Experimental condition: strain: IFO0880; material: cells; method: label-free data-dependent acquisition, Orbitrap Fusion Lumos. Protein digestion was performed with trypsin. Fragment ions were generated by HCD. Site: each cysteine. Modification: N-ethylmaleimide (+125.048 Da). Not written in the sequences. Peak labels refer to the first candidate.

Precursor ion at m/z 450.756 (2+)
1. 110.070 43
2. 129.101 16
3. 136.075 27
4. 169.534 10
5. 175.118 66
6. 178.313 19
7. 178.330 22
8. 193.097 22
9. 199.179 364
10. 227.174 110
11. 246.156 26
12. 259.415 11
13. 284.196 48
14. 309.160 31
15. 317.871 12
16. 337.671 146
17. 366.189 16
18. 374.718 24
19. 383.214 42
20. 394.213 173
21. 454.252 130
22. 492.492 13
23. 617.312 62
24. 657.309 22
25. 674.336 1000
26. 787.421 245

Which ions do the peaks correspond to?
175.118 [y(1) +R], 246.156 [y(2) +A], 383.214 [y(3) +H], 454.252 [y(4) +A], 617.312 [y(5) +Y], 309.160 [y(5)^2+], 674.336 [y(6) +G], 337.671 [y(6)^2+], 787.421 [y(7) +L], 394.213 [y(7)^2+], 227.174 [b(2) +IL], 284.196 [b(3) +G], 366.189 [y(3)-NH3], 657.309 [y(6)-NH3], 199.179 [a(2)], 110.070 [imm H], 136.075 [imm Y]

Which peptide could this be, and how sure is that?
* ILGYAHAR [99%]

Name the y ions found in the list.
y1, y2, y3, y4, y5, y6 and y7.

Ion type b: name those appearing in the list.
b2 and b3.